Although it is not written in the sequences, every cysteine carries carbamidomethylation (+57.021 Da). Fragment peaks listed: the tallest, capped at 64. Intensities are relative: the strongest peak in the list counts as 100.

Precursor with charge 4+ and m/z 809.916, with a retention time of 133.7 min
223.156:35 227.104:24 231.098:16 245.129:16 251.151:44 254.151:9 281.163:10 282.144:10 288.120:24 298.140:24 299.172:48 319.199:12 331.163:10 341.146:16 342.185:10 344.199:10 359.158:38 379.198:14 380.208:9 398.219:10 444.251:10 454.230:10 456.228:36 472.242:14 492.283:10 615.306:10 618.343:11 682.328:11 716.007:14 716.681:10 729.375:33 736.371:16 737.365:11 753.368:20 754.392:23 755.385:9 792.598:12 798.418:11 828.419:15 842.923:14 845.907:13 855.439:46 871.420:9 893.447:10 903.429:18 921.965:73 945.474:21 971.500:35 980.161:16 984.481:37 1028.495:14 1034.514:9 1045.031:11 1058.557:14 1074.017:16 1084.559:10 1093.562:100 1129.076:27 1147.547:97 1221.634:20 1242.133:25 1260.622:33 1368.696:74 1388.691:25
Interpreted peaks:
  319.199 y3 +TAK
  842.923 y17^2+
  893.447 y18^2+ +T
  921.965 y19^2+ +G
  971.500 y20^2+ +V
  1045.031 y21^2+ +F
  1093.562 y22^2+ +P
  729.375 y22^3+
  1129.076 y23^2+ +A
  1242.133 y25^2+ +PE
  828.419 y25^3+
  980.161 y29^3+
  299.172 b3 +QAV
  754.392 b7
  1084.559 y22-H2O^2+
  281.163 b3-H2O
  282.144 b3-NH3
  379.198 b4-NH3
  492.283 b5-NH3
  737.365 b7-NH3
  298.140 internal PEA
  341.146 internal NPE
  342.185 internal PLM
  344.199 internal PFV
  456.228 internal PLMN
  682.328 internal PLMNPE
Likeliest peptide: QAVPLMNPEAPFVGTGMEHVAARDSGAAITAK (0.90)
Mods: none; Bond coverage: 10 of 31; From protein: DNA-directed RNA polymerase subunit beta (rpoB, Q932F8); Protein positions: 645-676; Measured neutral mass: 3235.635 Da; Residues whose order the peaks leave open: Q1-V3, P4-N7, P8-E9, G16-I29, T30-K32

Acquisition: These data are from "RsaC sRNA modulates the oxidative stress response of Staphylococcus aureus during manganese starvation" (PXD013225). The sample analysed here came from Staphylococcus aureus. Recorded for this sample: material: cytoplasmic proteins; method: label-free nanoLC-MS/MS. Protease: trypsin.